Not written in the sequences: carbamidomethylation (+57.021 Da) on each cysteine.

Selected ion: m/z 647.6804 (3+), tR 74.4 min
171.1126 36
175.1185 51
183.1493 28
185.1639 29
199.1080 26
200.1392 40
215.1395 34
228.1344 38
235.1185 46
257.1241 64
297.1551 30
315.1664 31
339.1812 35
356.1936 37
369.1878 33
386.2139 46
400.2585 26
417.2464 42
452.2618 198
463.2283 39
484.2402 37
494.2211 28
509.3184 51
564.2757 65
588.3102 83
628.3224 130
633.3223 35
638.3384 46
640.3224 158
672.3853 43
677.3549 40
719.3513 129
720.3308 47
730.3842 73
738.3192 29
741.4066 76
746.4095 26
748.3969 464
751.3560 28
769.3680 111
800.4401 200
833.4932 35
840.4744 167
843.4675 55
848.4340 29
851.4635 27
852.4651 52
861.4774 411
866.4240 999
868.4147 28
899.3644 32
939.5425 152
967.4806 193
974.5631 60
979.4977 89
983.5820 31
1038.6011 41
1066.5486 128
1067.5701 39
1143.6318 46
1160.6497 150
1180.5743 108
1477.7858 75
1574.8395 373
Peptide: PVEHTLALITPEGMPHAK
Chance of being right: 99%
Molecular formula: C87H141N23O25S | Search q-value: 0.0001 | Precursor neutral mass: 1940.019 Da
Annotation:
| m/z | ion |
|---|---|
| 171.1126 | int TP-CO |
| 199.1080 | int TP |
| 200.1392 | y2-H2O |
| 215.1395 | int TL |
| 235.1185 | int PH |
| 339.1812 | b6 2+ |
| 452.2618 | y4 |
| 463.2283 | b4 |
| 484.2402 | y9 2+ |
| 564.2757 | b5 |
| 588.3102 | y11-H2O 2+ |
| 640.3224 | y6 |
| 677.3549 | b6 |
| 730.3842 | b7-H2O |
| 748.3969 | b7 |
| 751.3560 | y7-H2O |
| 769.3680 | y7 |
| 843.4675 | b8-H2O |
| 861.4774 | b8 |
| 866.4240 | y8 |
| 967.4806 | y9 |
| 974.5631 | b9 |
Likely also present: GAQVVVIPAGMPR (2+, m/z 647.87): y1 175.1185, b3 257.1241, b4 356.1936, y6 628.3224, y7 741.4066, y8 840.4744, y9 939.5425

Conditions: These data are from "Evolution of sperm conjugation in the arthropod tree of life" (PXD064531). The sample: organism: Cuerna striata; material: spermatostyles (pooled from several males); extract: SDS-PAGE gel slice, in-gel tryptic digest; fraction: gel slice 3. Protease for the digest: trypsin. Measured on Orbitrap Fusion Lumos.